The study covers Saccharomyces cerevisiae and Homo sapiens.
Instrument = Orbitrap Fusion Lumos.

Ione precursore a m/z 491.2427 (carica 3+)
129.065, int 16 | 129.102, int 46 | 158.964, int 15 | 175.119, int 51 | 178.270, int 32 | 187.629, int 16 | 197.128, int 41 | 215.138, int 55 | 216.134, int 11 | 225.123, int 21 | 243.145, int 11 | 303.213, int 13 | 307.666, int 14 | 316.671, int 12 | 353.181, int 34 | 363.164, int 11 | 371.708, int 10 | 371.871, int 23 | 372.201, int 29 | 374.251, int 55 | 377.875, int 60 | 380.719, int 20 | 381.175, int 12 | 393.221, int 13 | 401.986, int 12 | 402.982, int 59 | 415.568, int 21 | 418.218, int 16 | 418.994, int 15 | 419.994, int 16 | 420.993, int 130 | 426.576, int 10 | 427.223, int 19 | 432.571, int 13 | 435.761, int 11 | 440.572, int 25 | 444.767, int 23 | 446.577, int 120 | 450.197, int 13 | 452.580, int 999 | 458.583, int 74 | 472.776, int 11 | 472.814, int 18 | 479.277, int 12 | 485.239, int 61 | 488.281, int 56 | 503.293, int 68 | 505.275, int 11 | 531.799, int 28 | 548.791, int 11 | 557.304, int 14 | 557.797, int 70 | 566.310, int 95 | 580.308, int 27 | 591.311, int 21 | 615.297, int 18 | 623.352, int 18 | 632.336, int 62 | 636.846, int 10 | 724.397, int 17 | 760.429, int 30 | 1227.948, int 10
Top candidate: ELS(+79.97)SSKKEEAKR
Reliability: 0.90
Other contenders: ELSS(+79.97)SKKEEAKR 0.05
The site of the modification is ambiguous.
Molecular formula: C57H103N18O25P; Precursor mass error: -1.1 ppm; Matched intensity: 29%; Bonds covered: 10 of 11; Precursor neutral mass: 1470.706 Da; Residues the ladder does not order: E1-L2
Fragment annotation under the best match: 175.12 -> y1 | 303.21 -> y2 | 374.25 -> y3 | 187.63 -> y3 2+ | 503.29 -> y4 | 632.34 -> y5 | 316.67 -> y5 2+ | 760.43 -> y6 | 380.72 -> y6 2+ | 444.77 -> y7 2+ | 488.28 -> y8 2+ | 531.80 -> y9 2+ | 615.30 -> y10 2+ | 243.15 -> y4-H2O 2+ | 372.20 -> y6-NH3 2+ | 435.76 -> y7-H2O 2+ | 479.28 -> y8-H2O 2+ | 566.31 -> y10-H3PO4 2+ | 225.12 -> b2-H2O | 371.71 -> b7-H3PO4 2+ | 215.14 -> a2 | 458.58 -> parent-H3PO4 3+ | 485.24 -> parent-H2O 3+